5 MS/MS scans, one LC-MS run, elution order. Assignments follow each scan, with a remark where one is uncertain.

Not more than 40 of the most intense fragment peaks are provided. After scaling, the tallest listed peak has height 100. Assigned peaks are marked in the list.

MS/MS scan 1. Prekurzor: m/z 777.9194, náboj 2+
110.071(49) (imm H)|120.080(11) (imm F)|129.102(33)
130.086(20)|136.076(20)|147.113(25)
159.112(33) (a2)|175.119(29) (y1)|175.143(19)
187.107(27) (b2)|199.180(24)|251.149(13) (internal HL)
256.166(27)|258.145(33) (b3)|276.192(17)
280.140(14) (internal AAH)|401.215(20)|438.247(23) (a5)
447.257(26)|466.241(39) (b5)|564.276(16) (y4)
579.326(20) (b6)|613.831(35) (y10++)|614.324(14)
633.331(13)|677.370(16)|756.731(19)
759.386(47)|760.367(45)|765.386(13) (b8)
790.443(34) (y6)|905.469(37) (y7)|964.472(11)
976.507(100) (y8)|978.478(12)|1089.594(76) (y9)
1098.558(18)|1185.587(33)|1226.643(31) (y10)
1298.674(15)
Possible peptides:
#1 SVAAHLADIIFP(ox)ER	tentative

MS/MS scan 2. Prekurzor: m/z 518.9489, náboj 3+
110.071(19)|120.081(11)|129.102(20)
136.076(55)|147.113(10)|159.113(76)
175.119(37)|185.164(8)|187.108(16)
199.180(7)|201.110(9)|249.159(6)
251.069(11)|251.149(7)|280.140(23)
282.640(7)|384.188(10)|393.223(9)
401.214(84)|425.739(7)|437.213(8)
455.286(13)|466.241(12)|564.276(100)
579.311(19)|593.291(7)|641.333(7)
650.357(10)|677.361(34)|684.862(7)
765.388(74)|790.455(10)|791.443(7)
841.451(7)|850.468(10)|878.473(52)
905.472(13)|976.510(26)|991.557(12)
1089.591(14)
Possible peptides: no reliable match

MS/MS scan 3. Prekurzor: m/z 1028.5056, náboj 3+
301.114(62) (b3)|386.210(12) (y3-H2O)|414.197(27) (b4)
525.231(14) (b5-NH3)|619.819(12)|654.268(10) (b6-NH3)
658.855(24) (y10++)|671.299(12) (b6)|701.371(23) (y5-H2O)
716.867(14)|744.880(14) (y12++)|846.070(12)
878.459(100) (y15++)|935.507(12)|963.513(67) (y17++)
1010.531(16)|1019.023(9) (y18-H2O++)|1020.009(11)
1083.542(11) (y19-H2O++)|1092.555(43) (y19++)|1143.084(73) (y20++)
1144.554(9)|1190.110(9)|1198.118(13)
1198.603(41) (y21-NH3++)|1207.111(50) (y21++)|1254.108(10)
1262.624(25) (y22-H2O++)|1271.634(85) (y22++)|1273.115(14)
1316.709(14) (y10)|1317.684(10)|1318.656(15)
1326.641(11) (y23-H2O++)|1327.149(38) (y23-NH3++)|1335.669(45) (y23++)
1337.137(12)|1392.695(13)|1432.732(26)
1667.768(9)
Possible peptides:
#1 DANLQEQTEEGLPAVGDEQLARW(ox)LQTR	speculative

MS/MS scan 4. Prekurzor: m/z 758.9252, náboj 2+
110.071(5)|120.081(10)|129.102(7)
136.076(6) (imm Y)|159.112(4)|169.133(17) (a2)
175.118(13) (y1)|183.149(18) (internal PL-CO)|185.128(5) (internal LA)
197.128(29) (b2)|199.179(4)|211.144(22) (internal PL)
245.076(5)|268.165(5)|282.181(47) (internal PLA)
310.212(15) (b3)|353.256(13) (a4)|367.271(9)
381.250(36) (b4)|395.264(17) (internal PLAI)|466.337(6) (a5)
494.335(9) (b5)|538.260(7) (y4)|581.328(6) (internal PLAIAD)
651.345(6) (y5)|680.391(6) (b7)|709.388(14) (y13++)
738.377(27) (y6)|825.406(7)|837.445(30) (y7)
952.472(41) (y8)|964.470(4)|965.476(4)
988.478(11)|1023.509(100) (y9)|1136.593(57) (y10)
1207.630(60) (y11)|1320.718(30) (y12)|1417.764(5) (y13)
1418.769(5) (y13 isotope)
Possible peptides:
#1 VPLAIADVSLAYER	firm
Modified residues: none
Formula: C69H113N17O21

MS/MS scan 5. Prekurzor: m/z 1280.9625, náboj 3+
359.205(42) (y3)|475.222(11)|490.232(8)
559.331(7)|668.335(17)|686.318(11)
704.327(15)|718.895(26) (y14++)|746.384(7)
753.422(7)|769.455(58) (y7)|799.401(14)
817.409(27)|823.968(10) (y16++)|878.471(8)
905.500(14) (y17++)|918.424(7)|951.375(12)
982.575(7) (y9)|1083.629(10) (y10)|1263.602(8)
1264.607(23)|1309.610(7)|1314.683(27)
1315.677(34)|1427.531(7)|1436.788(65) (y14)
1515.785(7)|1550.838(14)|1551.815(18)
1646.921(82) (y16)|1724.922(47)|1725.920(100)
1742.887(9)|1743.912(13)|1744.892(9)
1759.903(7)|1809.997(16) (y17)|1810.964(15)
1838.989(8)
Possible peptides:
#1 NDTNDQSFNDYLSAANM(ox)LYPIPANATNVPISIPSR picked at isotope +1	tentative
#2 NDTNDQSFNDYLSAAN(deam)M(ox)LYPIPANATNVPISIPSR	speculative
#3 NDTNDQSFN(deam)DYLSAANM(ox)LYPIPANATNVPISIPSR	speculative

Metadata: Digested with trypsin. Instrument = Orbitrap Fusion; fragmentation = HCD.